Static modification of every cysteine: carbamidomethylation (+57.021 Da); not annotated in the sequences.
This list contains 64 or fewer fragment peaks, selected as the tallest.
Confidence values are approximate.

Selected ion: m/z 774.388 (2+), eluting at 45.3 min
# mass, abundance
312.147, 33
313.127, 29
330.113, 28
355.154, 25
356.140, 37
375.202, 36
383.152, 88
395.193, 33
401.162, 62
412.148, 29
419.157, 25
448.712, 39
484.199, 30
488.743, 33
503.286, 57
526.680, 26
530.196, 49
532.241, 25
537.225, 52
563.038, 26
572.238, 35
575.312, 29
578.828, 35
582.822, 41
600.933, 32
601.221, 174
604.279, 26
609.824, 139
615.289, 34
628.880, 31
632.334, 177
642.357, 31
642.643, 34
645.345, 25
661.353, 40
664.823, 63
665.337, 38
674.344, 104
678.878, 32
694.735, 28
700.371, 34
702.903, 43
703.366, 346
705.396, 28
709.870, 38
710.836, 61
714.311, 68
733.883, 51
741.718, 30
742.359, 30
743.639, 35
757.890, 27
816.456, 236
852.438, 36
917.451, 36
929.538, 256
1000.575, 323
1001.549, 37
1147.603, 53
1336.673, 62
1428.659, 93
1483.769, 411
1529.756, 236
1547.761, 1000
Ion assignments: 503.286 [y4]; 632.334 [y5 +E]; 703.366 [y6 +A]; 816.456 [y7 +L]; 929.538 [y8 +L]; 1000.575 [y9 +A]; 1147.603 [y10 +M(+15.99)]; 609.824 [y11^2 +A]; 674.344 [y12^2 +E]; 709.870 [y13^2 +A]; 401.162 [b4]; 665.337 [y12-H2O^2]; 383.152 [b4-H2O]; 484.199 [b5-CH4SO]; 530.196 [b5-H2O]; 601.221 [b6-H2O]; 714.311 [b7-H2O]; 852.438 [b9-CH4SO]; 1547.761 [p]; 419.157 [int. AEAM(+15.99)]
Candidate sequences:
1. EAEAM(+15.99)ALLAEAERK (confident)
Molecular formula: C64H110N18O24S; Calculated monoisotopic mass: 1546.7661 Da; Intensity explained: 60%; Organism: Bos taurus; Measured neutral mass: 1546.761 Da; Order not fixed by the main ion series: A11-K14

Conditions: organism=Bos taurus. Proteolytic enzyme: trypsin. The mass spectrometer was timsTOF.